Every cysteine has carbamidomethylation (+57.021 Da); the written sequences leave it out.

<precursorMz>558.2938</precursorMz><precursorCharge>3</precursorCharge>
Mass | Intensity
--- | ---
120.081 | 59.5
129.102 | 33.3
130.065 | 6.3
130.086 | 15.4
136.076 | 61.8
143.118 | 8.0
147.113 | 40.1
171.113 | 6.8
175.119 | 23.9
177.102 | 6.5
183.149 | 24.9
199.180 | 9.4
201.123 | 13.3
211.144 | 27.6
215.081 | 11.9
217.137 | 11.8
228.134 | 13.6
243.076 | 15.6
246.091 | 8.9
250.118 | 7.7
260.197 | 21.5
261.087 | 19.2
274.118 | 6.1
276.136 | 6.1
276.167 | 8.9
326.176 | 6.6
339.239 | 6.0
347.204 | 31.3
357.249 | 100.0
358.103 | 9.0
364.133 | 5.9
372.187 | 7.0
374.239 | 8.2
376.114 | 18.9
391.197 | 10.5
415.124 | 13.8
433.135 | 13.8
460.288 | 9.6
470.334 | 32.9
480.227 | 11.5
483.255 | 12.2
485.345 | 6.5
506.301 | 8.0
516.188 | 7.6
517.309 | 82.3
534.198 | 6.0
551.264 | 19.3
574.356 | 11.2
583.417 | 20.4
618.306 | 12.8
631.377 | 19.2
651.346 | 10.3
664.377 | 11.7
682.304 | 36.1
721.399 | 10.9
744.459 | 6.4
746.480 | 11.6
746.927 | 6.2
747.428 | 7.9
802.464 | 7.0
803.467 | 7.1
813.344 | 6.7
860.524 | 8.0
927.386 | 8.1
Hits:
* KGM[Oxidation]FAMMNYLLPLK - very strong, 99%
Modifications: oxidation on M3
Formula: C77H125N17O18S3
Calculated mass: 1671.8551 Da
Intensity explained: 53%
Measured neutral mass: 1671.860 Da
Residues the ladder does not order: K1-F4
Annotated peaks: 120.081 -> imm(F) | 129.102 -> y1-H2O | 130.086 -> y1-NH3 | 136.076 -> imm(Y) | 147.113 -> y1 | 183.149 -> internal-LP-CO | 211.144 -> internal-LP | 246.091 -> internal-MN | 260.197 -> y2 | 276.136 -> b5 2+ | 339.239 -> y3-H2O | 357.249 -> y3 | 391.197 -> internal-NYL | 470.334 -> y4 | 480.227 -> b4 | 551.264 -> b5 | 583.417 -> y5 | 618.306 -> b6-CH4SO | 682.304 -> b6 | 746.480 -> y6 | 813.344 -> b7 | 860.524 -> y7 | 927.386 -> b8
Likely co-fragmented peptide: VPTANVSVVDLTVNLK, 3+, precursor 556.99. Ions: 374.239 -> y3 | 483.255 -> b5 | 574.356 -> y5 | 802.464 -> y7

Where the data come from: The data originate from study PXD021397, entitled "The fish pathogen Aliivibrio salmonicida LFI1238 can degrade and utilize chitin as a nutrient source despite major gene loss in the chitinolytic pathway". The sample was sourced from Aliivibrio salmonicida LFI1238. Sample conditions: strain: LFI1238; medium: minimal medium with 1% beta-chitin as sole carbon source; time: mid-exponential phase. Proteins were digested with trypsin. Mass spectrometer Q Exactive, fragmentation HCD.